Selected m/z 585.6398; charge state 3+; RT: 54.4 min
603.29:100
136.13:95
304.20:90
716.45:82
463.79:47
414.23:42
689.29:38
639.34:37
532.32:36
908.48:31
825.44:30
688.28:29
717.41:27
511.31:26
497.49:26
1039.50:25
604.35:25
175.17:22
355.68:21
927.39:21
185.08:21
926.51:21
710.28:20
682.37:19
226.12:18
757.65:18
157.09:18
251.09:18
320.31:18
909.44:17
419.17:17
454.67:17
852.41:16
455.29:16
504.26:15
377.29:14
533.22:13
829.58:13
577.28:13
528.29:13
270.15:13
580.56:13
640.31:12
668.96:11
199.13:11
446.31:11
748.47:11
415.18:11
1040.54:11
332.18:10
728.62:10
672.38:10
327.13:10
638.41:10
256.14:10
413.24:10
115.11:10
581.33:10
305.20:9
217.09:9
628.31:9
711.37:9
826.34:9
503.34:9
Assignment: RGAEPQADTLIAIDER (secure, 99%)
Modified residues: none; Chemical formula: C73H123N23O27; Precursor mass error: +1.0 ppm; Intensity explained: 58%; Bond coverage: 12 of 15; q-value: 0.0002; From protein: Serine--tRNA ligase (serS, A0ABU5LPI1); Location: 21-36; Order not shown by the fragments: R1-E4
Peak annotations: 603.29 (y5+), 304.20 (y2+), 716.45 (y6+), 463.79 (b9++), 414.23 (b4+), 639.34 (b6+), 532.32 (y4+), 908.48 (b9-H2O+), 825.44 (b8+), 717.41 (y6+ isotope), 511.31 (b5+), 1039.50 (b10+), 604.35 (y5+ isotope), 175.17 (y1+), 355.68 (b7++), 926.51 (b9+), 682.37 (a7+), 320.31 (b6++), 909.44 (b9-H2O+ isotope), 419.17 (y3+), 533.22 (y4+ isotope), 829.58 (y7+), 640.31 (b6+ isotope), 668.96 (b13++), 415.18 (b4+ isotope), 1040.54 (b10+ isotope), 256.14 (b5++), 413.24 (b8++), 826.34 (b8+ isotope)

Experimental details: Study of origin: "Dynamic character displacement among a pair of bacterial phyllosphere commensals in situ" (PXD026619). The study covers Rhizobium sp. Leaf68 and Sphingomonas sp. Leaf257. Proteins were subjected to digestion with trypsin. Fragmentation by HCD; spectra measured on Orbitrap Fusion. Expect fragment mass errors of up to 0.5 m/z.